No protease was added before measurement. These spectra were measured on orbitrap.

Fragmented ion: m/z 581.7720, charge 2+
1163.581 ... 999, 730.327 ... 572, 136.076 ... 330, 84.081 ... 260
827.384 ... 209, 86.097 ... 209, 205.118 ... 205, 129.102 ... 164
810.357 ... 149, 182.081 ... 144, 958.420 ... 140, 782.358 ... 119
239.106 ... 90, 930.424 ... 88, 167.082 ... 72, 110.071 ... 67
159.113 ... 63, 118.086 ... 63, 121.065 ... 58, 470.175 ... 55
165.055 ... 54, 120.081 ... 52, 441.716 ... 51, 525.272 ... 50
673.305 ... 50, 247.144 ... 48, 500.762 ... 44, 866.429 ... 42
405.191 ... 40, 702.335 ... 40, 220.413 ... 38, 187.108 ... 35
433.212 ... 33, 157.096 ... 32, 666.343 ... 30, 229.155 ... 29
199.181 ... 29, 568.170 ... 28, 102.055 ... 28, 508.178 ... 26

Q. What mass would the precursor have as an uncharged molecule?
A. The m/z less the proton mass (1.00728), all multiplied by 2, is 1161.529 Da.

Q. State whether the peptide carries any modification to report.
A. Yes, oxidation on M1.

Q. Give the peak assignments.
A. y1 118.086; y2-H2O 187.108; y2 205.118; b8-H2O++ 405.191; y4 433.212; b6 673.305; a7 702.335; b7 730.327; b8-NH3 810.357; b8 827.384; a9 930.424; b9 958.420

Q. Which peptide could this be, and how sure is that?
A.
#1 M(+15.99)PRTGNGPMSV (prob. 99%)